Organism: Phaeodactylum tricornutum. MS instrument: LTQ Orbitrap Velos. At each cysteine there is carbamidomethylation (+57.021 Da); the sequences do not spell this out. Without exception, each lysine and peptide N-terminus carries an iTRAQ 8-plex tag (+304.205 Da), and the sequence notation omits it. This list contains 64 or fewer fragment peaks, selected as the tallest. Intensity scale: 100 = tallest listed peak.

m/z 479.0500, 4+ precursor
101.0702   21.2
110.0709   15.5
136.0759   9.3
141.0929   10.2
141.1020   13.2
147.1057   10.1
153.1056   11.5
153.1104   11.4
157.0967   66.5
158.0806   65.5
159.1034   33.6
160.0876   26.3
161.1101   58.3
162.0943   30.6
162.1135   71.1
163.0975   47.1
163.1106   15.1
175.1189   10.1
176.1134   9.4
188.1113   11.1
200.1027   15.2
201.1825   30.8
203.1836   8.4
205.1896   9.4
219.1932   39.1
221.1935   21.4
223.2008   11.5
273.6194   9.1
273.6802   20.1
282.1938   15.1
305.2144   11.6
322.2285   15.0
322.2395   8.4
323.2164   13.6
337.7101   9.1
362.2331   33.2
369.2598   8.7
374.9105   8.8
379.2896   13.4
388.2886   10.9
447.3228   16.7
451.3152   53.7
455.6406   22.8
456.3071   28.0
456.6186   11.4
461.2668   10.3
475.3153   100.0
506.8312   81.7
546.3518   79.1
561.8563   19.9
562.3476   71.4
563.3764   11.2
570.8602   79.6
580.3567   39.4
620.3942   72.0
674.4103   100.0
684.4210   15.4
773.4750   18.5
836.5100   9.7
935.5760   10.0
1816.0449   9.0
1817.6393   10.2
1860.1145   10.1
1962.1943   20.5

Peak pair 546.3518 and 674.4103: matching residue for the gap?
A residue mass of 128.0586, that of glutamine (Q), matches the observed gap of 128.0585.

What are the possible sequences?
{"GLAQVQKEK": 0.99}

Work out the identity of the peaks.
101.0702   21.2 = imm Q
110.0709   15.5 = none
136.0759   9.3 = none
141.0929   10.2 = none
141.1020   13.2 = none
147.1057   10.1 = none
153.1056   11.5 = none
153.1104   11.4 = none
157.0967   66.5 = none
158.0806   65.5 = none
159.1034   33.6 = none
160.0876   26.3 = none
161.1101   58.3 = none
162.0943   30.6 = none
162.1135   71.1 = none
163.0975   47.1 = none
163.1106   15.1 = none
175.1189   10.1 = none
176.1134   9.4 = none
188.1113   11.1 = none
200.1027   15.2 = int. AQ
201.1825   30.8 = none
203.1836   8.4 = none
205.1896   9.4 = none
219.1932   39.1 = none
221.1935   21.4 = none
223.2008   11.5 = none
273.6194   9.1 = none
273.6802   20.1 = none
282.1938   15.1 = none
305.2144   11.6 = cleaved tag
322.2285   15.0 = none
322.2395   8.4 = none
323.2164   13.6 = none
337.7101   9.1 = none
362.2331   33.2 = b1
369.2598   8.7 = none
374.9105   8.8 = none
379.2896   13.4 = none
388.2886   10.9 = none
447.3228   16.7 = a2
451.3152   53.7 = y1
455.6406   22.8 = none
456.3071   28.0 = none
456.6186   11.4 = y6+++
461.2668   10.3 = none
475.3153   100.0 = b2
506.8312   81.7 = y3++
546.3518   79.1 = b3
561.8563   19.9 = y4-H2O++
562.3476   71.4 = y2-H2O
563.3764   11.2 = none
570.8602   79.6 = y4++
580.3567   39.4 = y2
620.3942   72.0 = y5++
674.4103   100.0 = b4
684.4210   15.4 = y6++
773.4750   18.5 = b5
836.5100   9.7 = none
935.5760   10.0 = none
1816.0449   9.0 = none
1817.6393   10.2 = none
1860.1145   10.1 = none
1962.1943   20.5 = none

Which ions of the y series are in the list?
y1, y2, y3, y4, y5 and y6.

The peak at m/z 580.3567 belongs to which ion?
Peak m/z 580.3567 -> y2: the last 2 residues (EK), charge 1+.